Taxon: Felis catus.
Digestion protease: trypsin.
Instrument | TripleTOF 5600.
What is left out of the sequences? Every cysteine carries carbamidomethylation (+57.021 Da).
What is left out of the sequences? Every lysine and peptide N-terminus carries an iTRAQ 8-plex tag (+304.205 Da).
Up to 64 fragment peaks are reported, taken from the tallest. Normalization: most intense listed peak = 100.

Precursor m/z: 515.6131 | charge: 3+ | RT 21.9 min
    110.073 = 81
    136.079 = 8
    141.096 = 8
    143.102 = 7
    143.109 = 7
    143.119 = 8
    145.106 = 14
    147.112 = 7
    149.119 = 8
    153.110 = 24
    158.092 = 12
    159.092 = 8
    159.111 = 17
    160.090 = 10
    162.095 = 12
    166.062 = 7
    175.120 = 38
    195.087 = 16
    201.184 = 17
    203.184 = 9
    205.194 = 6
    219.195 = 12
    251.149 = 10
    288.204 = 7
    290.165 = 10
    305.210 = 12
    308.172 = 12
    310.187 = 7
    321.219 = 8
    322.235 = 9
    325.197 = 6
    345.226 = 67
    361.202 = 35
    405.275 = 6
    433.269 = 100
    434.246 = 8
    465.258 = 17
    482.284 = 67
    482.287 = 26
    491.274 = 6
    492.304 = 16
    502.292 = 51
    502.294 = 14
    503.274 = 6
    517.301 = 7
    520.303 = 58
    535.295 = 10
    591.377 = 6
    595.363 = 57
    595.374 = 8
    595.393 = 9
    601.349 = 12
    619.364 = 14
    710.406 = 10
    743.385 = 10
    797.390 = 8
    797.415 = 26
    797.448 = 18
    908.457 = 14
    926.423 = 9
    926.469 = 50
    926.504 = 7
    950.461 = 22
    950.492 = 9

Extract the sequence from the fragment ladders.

The uncharged mass of the precursor at m/z 515.6131 (3+) is 1543.817 Da.

y series, C-terminal residue first, counted from water plus a proton (19.018):
y1 175.120: +156.102 = R
y2 288.204: +113.084 = L/I
y3 345.226: +57.022 = G
y4 482.284: +137.058 = H
y5 595.363: +113.079 = L/I
y6 710.406: +115.043 = D
y8 926.469: +216.063 = a gap that may be D + T, or E + S (this step gives no order)
Going from the last y ion to the whole peptide (MH+): 618.36 = a gap that may be Q + W, after taking off the terminal +304.21 (this step gives no order)

With a proton (1.007) as the starting point, the b ladder from the N-terminus reads:
b1 433.269: +432.262 = Q with the terminal +304.21
b2 520.303: +87.034 = S
b3 619.364: +99.061 = V
b 950.461: +331.097 = unidentified residues

These steps get as far as QSV[216.063 Da]DLHGLR, leaving the gaps open. I and L are not distinguished.

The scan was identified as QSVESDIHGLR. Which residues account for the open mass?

- ES: calculated 216.075, observed 216.063
Its calculated mass is 1543.826 Da, and the precursor gives 1543.817.

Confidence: 0.99
Assigned peaks:
H immonium: 110.073
y1-17: 158.092
y1: 175.120
internal HG: 195.087
internal IH: 251.149
y2: 288.204
internal IHG: 308.172
y3: 345.226
a1: 405.275
b1: 433.269
y4-17: 465.258
y4: 482.284
a2: 492.304
b2-18: 502.292
b2-17: 503.274
b2: 520.303
a3: 591.377
y5: 595.363
b3-18: 601.349
b3: 619.364
y6: 710.406
y7: 797.415
y8-18: 908.457
y8: 926.469
b6: 950.461